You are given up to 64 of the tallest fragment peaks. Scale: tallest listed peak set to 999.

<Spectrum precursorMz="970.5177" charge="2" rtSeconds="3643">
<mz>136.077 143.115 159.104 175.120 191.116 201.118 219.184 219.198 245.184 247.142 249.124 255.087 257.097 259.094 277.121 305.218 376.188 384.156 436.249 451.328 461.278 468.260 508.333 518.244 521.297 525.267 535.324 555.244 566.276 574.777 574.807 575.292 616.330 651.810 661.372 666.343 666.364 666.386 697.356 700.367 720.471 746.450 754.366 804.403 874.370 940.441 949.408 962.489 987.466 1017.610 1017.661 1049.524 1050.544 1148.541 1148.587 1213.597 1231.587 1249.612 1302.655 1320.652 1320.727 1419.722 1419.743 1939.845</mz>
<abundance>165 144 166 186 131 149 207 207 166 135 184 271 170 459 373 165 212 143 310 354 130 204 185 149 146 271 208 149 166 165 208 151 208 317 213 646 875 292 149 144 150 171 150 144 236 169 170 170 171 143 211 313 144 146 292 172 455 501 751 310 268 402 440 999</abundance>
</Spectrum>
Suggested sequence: [+304.2054]-MVMPGDNVTAVFELI
Certainty: 99%
PTMs: an iTRAQ 8-plex tag on the N-terminus
Calculated mass: 1939.0102 Da
Neutral mass: 1939.021 Da
Order taken from the database: P4-N7, F12-E13
Peak identities: 245.184: y2; 376.188: internal VFE; 436.249: b1; 521.297: y4; 535.324: b2; 666.364: b3; 1049.524: b7; 1148.587: b8; 1249.612: b9; 1302.655: b10-H2O; 1320.652: b10; 1419.722: b11

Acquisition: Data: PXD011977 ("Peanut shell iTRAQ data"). The biological material was derived from Arachis hypogaea. Proteomic identification and quantitation of peanut shells under different treatment conditions. Samples were iTRAQ-labelled, pooled into two multiplexed sets, and each set was separated into high-pH reversed-phase fractions analysed by LC-MS/MS. Recorded for this sample: run type: fraction series; material: shell; extract: high-pH reversed-phase peptide fraction; itraq channels: mixed treatment conditions. Digestion: trypsin. Instrument = TripleTOF 5600.